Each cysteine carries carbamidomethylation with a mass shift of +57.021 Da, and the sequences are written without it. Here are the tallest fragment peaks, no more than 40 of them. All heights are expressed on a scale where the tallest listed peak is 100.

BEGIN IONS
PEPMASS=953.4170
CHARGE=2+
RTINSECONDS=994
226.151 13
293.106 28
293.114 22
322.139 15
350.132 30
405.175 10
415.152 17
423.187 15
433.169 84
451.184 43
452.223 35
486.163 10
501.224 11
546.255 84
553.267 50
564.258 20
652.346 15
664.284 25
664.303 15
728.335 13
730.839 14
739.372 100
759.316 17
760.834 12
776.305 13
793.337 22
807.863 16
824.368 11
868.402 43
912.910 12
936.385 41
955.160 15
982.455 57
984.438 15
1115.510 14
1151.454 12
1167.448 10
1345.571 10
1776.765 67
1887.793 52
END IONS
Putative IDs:
  [+42.0106]-SYGTINDMNESVTNYR, probability 99%
Elemental formula: C79H120N22O31S
Precursor mass error: -0.8 ppm
Cleavages seen: 12 of 15
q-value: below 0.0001
Protein match: Autophagy-related protein 22 (ATG22, P25568)
Position in protein: 2-17
Taxon: Saccharomyces cerevisiae
Labelled peaks: 452.223 y3; 553.267 y4; 652.346 y5; 739.372 y6; 868.402 y7; 982.455 y8; 728.335 y12 2+; 1776.765 y15; 293.114 b2; 350.132 b3; 451.184 b4; 564.258 b5; 793.337 b7; 1167.448 b10; 433.169 b4-H2O; 546.255 b5-H2O; 776.305 b7-NH3; 322.139 a3; 423.187 a4

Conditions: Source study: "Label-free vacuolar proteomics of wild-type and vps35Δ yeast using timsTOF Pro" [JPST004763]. The origin of the sample is Saccharomyces cerevisiae. Recorded for this sample: strain: BY4741; material: isolated vacuoles; genotype: vps35 deletion; time: stationary phase. Cleaved with trypsin. Instrument = timsTOF Pro.